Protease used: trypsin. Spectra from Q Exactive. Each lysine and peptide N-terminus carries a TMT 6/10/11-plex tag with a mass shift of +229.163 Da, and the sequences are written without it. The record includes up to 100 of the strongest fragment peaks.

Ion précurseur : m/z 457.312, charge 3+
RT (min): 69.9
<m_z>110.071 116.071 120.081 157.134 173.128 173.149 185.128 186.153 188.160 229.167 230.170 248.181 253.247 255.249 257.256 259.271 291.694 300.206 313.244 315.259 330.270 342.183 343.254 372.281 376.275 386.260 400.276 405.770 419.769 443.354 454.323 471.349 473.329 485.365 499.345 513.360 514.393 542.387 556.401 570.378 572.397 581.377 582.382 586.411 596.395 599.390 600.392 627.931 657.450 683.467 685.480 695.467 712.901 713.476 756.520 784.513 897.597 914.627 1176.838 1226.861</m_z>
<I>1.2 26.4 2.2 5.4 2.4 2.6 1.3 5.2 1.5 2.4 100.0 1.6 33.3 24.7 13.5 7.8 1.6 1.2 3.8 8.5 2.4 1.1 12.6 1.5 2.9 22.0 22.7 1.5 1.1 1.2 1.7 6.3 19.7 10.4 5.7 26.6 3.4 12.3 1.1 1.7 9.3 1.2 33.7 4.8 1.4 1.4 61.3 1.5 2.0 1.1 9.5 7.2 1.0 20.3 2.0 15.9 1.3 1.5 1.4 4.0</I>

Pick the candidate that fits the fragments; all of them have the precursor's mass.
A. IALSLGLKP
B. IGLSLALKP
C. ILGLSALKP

Answer: B
Matching the b and y ions to the spectrum gives 8 for A, 12 for B and 10 for C.

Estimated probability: 99%
Ion assignments:
- 116.071: y1
- 157.134: internal LA-28
- 185.128: internal LA
- 230.170: cleaved tag
- 315.259: a1
- 343.254: b1
- 372.281: a2
- 400.276: b2
- 443.354: internal LK-28
- 471.349: internal LK
- 473.329: y2
- 485.365: a3
- 513.360: b3
- 542.387: internal ALK
- 572.397: a4
- 582.382: b4-18
- 586.411: y3
- 600.392: b4
- 627.931: b8(2+)
- 657.450: y4
- 685.480: a5
- 695.467: b5-18
- 713.476: b5
- 756.520: a6
- 784.513: b6
- 897.597: b7